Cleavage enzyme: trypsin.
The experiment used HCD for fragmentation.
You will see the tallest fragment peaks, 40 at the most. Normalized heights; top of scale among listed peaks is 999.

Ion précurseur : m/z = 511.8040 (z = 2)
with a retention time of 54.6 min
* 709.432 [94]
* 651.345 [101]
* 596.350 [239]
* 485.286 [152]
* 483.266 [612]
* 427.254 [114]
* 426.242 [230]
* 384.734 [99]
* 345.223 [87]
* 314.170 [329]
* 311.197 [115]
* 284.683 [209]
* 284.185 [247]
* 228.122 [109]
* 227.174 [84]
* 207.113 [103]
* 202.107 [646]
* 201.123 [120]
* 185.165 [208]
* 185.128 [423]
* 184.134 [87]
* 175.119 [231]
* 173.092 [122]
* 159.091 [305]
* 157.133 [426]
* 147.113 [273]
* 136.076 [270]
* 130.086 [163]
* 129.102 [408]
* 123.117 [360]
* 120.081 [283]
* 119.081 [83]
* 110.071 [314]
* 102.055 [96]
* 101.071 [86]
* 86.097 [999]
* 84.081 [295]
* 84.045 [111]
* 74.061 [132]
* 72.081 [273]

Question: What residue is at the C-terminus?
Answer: Arginine, written R.

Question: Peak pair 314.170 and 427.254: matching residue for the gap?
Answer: Spacing 113.084 -> leucine or isoleucine (L/I), residue mass 113.084.

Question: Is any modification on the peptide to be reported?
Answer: None to report.

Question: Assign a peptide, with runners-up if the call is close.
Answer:
1. LAELLGPPGR, probability 0.99

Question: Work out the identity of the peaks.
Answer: 86.097 = imm(L/I), 483.266 = y_5, 157.133 = a_2, 185.128 = b_2, 314.170 = b_3, 596.350 = y_6, 175.119 = y_1, 426.242 = y_4, 427.254 = b_4, 84.045 = imm(E-H2O), 102.055 = imm(E), 709.432 = y_7

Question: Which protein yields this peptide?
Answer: UMP-CMP kinase 2, mitochondrial (Cmpk2, Q3U5Q7), residues 62 to 71.

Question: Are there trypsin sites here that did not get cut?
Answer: No, none.

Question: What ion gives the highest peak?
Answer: Ion: imm(L/I). m/z: 86.097. Corresponds to the immonium ion of leucine or isoleucine.

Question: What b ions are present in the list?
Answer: b2, b3 and b4.